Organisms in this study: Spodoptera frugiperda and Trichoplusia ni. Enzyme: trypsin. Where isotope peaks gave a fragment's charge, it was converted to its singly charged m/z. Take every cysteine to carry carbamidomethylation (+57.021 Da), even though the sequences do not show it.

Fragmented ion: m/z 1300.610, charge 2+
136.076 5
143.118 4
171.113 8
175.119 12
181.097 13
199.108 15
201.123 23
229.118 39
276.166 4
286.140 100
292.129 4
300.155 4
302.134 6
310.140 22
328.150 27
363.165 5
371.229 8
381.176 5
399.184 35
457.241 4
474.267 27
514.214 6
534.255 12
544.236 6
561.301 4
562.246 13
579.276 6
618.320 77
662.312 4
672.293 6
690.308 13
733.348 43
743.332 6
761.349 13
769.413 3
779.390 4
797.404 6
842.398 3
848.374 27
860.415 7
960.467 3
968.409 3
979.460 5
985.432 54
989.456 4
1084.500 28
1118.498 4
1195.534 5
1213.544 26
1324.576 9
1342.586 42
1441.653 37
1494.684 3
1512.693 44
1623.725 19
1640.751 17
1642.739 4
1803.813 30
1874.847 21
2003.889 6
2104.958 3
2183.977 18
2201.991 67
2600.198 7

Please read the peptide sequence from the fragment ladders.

The neutral mass of the precursor (m/z 1300.610, 2+) is 2599.205 Da.

y series from the C-terminal end, starting value H2O + H+ (19.018):
y1 175.119: +156.101 = R
y2 276.166: +101.047 = T
y4 474.267: +198.101 = a gap that may be P + T (this step gives no order)
y5 561.301: +87.034 = S
y6 618.320: +57.019 = G
y7 733.348: +115.028 = D
y8 848.374: +115.026 = D
y9 985.432: +137.058 = H
y10 1084.500: +99.068 = V
y11 1213.544: +129.044 = E
y12 1342.586: +129.042 = E
y13 1441.653: +99.067 = V
y14 1512.693: +71.040 = A
y15 1640.751: +128.058 = Q
y16 1803.813: +163.062 = Y
y17 1874.847: +71.034 = A
y18 2003.889: +129.042 = E
y20 2201.991: +198.102 = a gap that may be P + T (this step gives no order)
From: last y ion; to: whole peptide (MH+); difference: 398.22 = a gap, not read here

b series, read from the N-terminus, starting from a proton (1.007):
b2 229.118: +228.111 = a gap that may be D + L/I, or E + V, or M + P (this step gives no order)
b3 286.140: +57.022 = G
b? 797.404: +511.264 = a gap, not read here
b? 960.467: +163.063 = Y

b 286.140 plus y 2201.991 differs from the neutral mass plus two protons by 113.09 = L/I

Sequence with mass gaps: <gap 228.111>GL<gap 198.102>EAYQAVEEVHDDGS<gap 198.101>TR. L = Leu or Ile.

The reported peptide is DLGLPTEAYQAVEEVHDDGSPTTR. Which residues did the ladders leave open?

The gap of 228.111 is DL, calculated 228.111.
The gap of 198.102 is PT, calculated 198.100.
The gap of 198.101 is PT, calculated 198.100.
The whole peptide comes to 2599.204 Da, against 2599.205 measured.

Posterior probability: 0.99
Explained peaks: 136.076 = imm Y, 143.118 = int(LG-CO), 171.113 = int(LG), 175.119 = y1, 181.097 = int(PT-H2O), 199.108 = int(PT), 201.123 = a2, 229.118 = b2, 276.166 = y2, 286.140 = b3, 292.129 = int(YQ), 300.155 = int(AVE), 302.134 = int(TEA), 310.140 = int(PTE-H2O), 328.150 = int(PTE), 363.165 = int(AYQ), 399.184 = int(PTEA), 457.241 = y4-NH3, 474.267 = y4, 561.301 = y5, 562.246 = int(PTEAY), 618.320 = y6, 690.308 = int(PTEAYQ), 733.348 = y7, 769.413 = a8, 779.390 = b8-H2O, 797.404 = b8, 848.374 = y8, 960.467 = b9, 968.409 = y9-NH3, 985.432 = y9, 1084.500 = y10, 1195.534 = y11-H2O, 1213.544 = y11, 1324.576 = y12-H2O, 1342.586 = y12, 1441.653 = y13, 1494.684 = y14-H2O, 1512.693 = y14, 1623.725 = y15-NH3, 1640.751 = y15, 1803.813 = y16, 1874.847 = y17, 2003.889 = y18, 2104.958 = y19, 2183.977 = y20-H2O, 2201.991 = y20, 2600.198 = parent